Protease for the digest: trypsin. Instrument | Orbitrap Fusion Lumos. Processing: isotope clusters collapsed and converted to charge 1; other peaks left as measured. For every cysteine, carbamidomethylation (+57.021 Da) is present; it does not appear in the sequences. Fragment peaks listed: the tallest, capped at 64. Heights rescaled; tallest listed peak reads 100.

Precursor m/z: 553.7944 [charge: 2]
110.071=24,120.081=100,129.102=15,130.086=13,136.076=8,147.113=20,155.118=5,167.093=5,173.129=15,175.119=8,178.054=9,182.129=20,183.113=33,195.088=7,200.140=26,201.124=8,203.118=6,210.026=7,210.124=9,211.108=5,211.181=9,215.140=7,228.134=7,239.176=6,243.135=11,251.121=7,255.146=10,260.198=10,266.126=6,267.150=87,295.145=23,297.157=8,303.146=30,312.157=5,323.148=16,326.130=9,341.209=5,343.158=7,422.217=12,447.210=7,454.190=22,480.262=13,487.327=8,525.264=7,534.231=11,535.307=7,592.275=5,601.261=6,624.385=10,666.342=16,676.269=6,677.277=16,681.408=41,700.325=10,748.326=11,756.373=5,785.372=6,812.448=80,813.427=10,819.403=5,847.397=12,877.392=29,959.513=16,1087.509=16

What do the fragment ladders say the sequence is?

The precursor m/z of 553.7944 at charge 2+ translates to a neutral mass of 1105.574 Da.

With water plus a proton (19.018) as the starting point, the y ladder from the C-terminus reads:
y1 147.113: +128.095 = K
y2 260.198: +113.085 = L/I
y4 487.327: +227.129 = maybe A + R, or L/I + N, or Q + V; order not shown
y5 624.385: +137.058 = H
y6 681.408: +57.023 = G
y7 812.448: +131.040 = M
y8 959.513: +147.065 = F
What remains between the final y ion and the whole peptide (MH+)? 147.07 = F

From the N-terminus, the b series, with one proton (1.007) as its origin:
b2 295.145: +294.138 = tentatively F + F
b 748.326: +453.181 = an unresolved gap
b 847.397: +99.071 = V
MH+ - H2O - last b ion: 241.17 = maybe K + L/I; order not shown

Given the precursor mass, the b ion at 748.326 and the y ion at 487.327 break bonds that are 128.06 apart: Q

Sequence matched: FFMGHQVLK (theoretical mass 1105.574 Da). Note that the steps do not separate L from I.

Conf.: 99%
Interpreted peaks: 120.08: imm F | 267.15: a(2) | 812.45: y(7) | 681.41: y(6) | 200.14: int QV-CO | 110.07: imm H | 295.15: b(2) | 454.19: int MGHQ | 147.11: y(1) | 959.51: y(8) | 323.15: int GHQ | 129.10: y(1)-H2O | 480.26: y(8)++ | 130.09: y(1)-NH3 | 847.40: b(7) | 422.22: int GHQV | 748.33: b(6) | 624.39: y(5) | 260.20: y(2) | 326.13: int MGH | 487.33: y(4) | 228.13: int QV | 195.09: int GH | 266.13: int HQ | 167.09: int GH-CO | 341.21: y(6)++ | 819.40: a(7)